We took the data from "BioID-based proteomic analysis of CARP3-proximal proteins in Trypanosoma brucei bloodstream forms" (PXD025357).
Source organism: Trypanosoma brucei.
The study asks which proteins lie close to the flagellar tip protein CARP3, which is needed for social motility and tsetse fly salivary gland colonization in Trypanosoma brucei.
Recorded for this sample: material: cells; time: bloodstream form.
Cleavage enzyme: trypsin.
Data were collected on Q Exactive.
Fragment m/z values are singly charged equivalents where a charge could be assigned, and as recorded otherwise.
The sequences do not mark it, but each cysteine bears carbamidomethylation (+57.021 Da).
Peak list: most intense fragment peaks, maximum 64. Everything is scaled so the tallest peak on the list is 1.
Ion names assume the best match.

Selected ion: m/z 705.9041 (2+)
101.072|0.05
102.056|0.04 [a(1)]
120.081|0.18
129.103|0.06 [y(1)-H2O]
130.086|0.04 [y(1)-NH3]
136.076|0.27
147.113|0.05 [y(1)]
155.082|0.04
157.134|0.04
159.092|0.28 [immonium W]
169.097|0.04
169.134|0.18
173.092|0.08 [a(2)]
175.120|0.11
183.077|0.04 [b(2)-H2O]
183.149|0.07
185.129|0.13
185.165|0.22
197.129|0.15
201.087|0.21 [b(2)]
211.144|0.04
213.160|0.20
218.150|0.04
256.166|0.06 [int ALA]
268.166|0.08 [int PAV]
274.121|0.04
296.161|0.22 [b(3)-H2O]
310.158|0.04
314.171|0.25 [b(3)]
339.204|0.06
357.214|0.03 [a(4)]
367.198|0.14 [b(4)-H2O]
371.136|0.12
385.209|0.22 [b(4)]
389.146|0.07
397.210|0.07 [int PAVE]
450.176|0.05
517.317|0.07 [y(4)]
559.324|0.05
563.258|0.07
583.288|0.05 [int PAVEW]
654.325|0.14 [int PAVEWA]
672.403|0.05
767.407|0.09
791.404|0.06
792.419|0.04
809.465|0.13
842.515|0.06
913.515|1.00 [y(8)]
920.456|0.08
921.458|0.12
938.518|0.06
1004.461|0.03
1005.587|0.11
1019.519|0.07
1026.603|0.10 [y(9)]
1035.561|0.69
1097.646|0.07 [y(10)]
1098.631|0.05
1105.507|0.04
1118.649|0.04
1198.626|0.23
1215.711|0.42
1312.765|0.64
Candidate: EALALPAVEWALK [0.99]
PTMs: none
Molecular formula: C67H107N15O18
Monoisotopic mass: 1409.7919 Da
Precursor mass error: +1.3 ppm
Cleavages seen: 6 of 12
Protein: Aminopeptidase (Tb03.48K5.390, Q582Q6)
Organism: Trypanosoma brucei
Observed mass: 1409.794 Da
Order taken from the database: E1-A2, P6-E9, W10-L12